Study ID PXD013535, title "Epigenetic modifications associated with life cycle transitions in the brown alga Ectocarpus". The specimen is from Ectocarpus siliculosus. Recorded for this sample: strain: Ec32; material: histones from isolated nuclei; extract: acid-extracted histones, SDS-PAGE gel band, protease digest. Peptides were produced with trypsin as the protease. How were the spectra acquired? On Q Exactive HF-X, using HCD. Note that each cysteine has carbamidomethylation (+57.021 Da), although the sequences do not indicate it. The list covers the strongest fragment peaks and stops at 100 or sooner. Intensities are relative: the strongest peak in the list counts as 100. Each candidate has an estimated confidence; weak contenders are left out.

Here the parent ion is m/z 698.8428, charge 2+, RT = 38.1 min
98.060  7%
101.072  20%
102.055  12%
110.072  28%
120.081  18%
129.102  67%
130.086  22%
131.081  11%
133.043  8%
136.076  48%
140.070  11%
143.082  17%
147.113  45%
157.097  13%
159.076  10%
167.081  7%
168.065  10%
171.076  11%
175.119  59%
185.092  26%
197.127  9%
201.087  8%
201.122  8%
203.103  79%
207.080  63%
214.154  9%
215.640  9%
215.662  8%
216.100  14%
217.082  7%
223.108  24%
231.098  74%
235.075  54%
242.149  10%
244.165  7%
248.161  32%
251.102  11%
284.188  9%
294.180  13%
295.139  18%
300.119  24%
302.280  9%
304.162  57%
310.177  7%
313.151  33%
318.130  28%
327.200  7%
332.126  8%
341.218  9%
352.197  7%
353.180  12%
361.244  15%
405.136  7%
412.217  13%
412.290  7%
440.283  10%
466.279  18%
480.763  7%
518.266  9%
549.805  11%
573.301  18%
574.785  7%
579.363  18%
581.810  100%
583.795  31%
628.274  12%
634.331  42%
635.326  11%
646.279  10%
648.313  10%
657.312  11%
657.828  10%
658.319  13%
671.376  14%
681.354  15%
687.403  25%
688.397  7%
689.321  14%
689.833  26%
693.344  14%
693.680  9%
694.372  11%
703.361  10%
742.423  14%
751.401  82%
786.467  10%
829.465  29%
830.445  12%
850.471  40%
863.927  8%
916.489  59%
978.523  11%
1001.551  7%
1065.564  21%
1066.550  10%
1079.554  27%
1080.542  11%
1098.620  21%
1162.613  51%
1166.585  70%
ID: M[+15.9949]SPSQVGSM[+15.9949]VLTK (near certain)
Modifications: oxidation on M1 and oxidation on M9 | Monoisotopic mass: 1395.6738 Da | Mass error: -2.0 ppm | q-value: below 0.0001 | Protein match: Heat shock protein 70 (Hsp, D8LBY7) | Observed mass: 1395.671 Da | Order not fixed by the main ion series: M1-S2, S8-V10
Assigned peaks: 101.072 is immonium Q | 129.102 is y1-H2O | 130.086 is y1-NH3 | 147.113 is y1 | 171.076 is b2-CH4SO | 207.080 is a2 | 235.075 is b2 | 248.161 is y2 | 295.139 is int PSQ-H2O | 313.151 is int PSQ | 332.126 is b3 | 361.244 is y3 | 412.217 is int PSQV | 480.763 is y9-H2O++ | 573.301 is y11-NH3++ | 581.810 is y11++ | 628.274 is b6-H2O | 646.279 is b6 | 687.403 is y7-CH4SO | 689.833 is parent-H2O++ | 694.372 is y6 | 751.401 is y7 | 786.467 is y8-CH4SO | 850.471 is y8 | 978.523 is y9 | 1065.564 is y10 | 1098.620 is y11-CH4SO | 1162.613 is y11